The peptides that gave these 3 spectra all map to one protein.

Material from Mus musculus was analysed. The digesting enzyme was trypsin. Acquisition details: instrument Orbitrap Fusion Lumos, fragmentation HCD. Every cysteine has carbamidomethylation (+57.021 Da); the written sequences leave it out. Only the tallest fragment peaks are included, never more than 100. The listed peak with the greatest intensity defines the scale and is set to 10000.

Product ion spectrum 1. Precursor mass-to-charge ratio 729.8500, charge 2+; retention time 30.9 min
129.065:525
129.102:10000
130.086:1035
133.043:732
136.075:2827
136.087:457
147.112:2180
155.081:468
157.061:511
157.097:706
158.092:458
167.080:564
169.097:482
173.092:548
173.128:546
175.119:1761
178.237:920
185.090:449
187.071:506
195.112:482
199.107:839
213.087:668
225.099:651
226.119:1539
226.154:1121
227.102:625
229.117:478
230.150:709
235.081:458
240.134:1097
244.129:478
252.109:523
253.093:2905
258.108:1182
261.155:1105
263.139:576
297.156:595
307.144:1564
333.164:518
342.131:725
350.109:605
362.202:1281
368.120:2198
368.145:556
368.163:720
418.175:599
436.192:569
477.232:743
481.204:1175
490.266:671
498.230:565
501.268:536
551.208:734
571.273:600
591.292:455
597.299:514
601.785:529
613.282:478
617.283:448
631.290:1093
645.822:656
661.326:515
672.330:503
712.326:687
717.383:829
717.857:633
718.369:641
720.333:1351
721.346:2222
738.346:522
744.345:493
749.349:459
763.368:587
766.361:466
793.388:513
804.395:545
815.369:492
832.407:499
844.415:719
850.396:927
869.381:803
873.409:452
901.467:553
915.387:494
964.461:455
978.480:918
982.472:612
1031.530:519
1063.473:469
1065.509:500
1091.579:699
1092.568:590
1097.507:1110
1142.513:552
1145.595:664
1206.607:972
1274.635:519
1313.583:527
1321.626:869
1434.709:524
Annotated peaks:
m/z 129.102: y(1)-H2O
m/z 130.086: y(1)-NH3
m/z 147.112: y(1)
m/z 225.099: a(2)
m/z 235.081: b(2)-H2O
m/z 244.129: y(2)-NH3
m/z 253.093: b(2)
m/z 261.155: y(2)
m/z 350.109: b(3)-H2O
m/z 362.202: y(3)
m/z 368.120: b(3)
m/z 477.232: y(4)
m/z 481.204: b(4)
m/z 591.292: b(5)-H2O
m/z 661.326: y(11)(2+)
m/z 720.333: b(6)-H2O
m/z 721.346: y(6)
m/z 738.346: b(6)
m/z 850.396: y(7)
m/z 869.381: b(7)
m/z 964.461: b(8)-H2O
m/z 978.480: y(8)
m/z 982.472: b(8)
m/z 1091.579: y(9)
m/z 1097.507: b(9)
m/z 1206.607: y(10)
m/z 1321.626: y(11)
ID: HDDLKEMLDTNK - 99%

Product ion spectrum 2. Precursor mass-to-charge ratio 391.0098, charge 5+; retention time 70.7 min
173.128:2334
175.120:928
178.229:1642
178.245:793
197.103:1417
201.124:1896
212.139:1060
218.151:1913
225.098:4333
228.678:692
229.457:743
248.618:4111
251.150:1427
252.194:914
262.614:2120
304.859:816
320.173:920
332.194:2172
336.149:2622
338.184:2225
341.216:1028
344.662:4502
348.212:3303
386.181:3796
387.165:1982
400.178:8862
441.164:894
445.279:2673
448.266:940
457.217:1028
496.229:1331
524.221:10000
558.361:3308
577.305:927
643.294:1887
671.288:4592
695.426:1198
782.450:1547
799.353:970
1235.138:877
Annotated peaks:
m/z 197.103: int. SH-CO
m/z 201.124: y(2)-NH3
m/z 218.151: y(2)
m/z 225.098: int. SH
m/z 251.150: int. HL
m/z 262.614: b(4)(2+)
m/z 320.173: int. LSH-H2O
m/z 332.194: y(3)
m/z 336.149: b(5)(2+)
m/z 338.184: int. LSH
m/z 341.216: int. LLN
m/z 348.212: y(6)(2+)
m/z 387.165: b(3)
m/z 400.178: b(6)(2+)
m/z 445.279: y(4)
m/z 448.266: y(8)(2+)
m/z 496.229: a(4)
m/z 524.221: b(4)
m/z 558.361: y(5)
m/z 643.294: a(5)
m/z 671.288: b(5)
m/z 695.426: y(6)
m/z 782.450: y(7)
m/z 799.353: b(6)
ID: DRDHFQLGSLSHLLNAK - 99%

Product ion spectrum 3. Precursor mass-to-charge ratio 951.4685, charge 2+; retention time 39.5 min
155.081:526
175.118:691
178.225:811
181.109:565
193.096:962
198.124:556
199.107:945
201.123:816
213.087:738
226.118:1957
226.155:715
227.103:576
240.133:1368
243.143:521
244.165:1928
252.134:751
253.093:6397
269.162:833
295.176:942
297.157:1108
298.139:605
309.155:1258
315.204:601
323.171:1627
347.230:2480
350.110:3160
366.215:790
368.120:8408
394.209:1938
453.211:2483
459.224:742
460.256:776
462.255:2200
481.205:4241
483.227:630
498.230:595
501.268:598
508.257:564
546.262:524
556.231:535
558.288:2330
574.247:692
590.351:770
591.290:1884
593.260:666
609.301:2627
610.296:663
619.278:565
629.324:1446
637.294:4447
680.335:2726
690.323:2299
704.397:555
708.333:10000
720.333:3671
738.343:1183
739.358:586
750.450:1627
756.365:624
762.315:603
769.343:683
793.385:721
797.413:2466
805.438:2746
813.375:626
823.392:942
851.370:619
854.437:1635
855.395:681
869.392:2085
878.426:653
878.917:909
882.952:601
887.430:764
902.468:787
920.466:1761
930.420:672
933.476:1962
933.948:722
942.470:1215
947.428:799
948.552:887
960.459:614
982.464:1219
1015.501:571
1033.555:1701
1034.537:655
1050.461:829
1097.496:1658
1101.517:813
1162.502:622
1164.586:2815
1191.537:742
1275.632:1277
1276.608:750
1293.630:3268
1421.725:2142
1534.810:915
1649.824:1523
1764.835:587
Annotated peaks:
m/z 201.123: int. SL
m/z 243.143: int. NK
m/z 253.093: b(2)
m/z 347.230: y(3)
m/z 350.110: b(3)-H2O
m/z 368.120: b(3)
m/z 453.211: a(4)
m/z 462.255: y(4)
m/z 481.205: b(4)
m/z 483.227: b(8)-NH3(2+)
m/z 590.351: y(5)
m/z 591.290: b(5)-H2O
m/z 609.301: b(5)
m/z 704.397: y(6)
m/z 720.333: b(6)-H2O
m/z 738.343: b(6)
m/z 769.343: b(13)-H2O(2+)
m/z 805.438: y(7)
m/z 813.375: b(14)-NH3(2+)
m/z 851.370: b(7)-H2O
m/z 869.392: b(7)
m/z 878.426: b(15)(2+)
m/z 882.952: y(15)(2+)
m/z 902.468: y(8)-H2O
m/z 920.466: y(8)
m/z 942.470: parent-H2O(2+)
m/z 982.464: b(8)
m/z 1033.555: y(9)
m/z 1097.496: b(9)
m/z 1164.586: y(10)
m/z 1275.632: y(11)-H2O
m/z 1276.608: y(11)-NH3
m/z 1293.630: y(11)
m/z 1421.725: y(12)
m/z 1534.810: y(13)
m/z 1649.824: y(14)
m/z 1764.835: y(15)
ID: HDDLKEMLDTNKDSLK - 99%

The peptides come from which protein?
AP-3 complex subunit beta-2 (Ap3b2, Q9JME5).

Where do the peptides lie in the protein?
HDDLKEMLDTNK (39-50), HDDLKEMLDTNKDSLK (39-54), DRDHFQLGSLSHLLNAK (618-634).

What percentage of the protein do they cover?
Of the 1082 residues in the protein, the peptides cover 33, or 3%.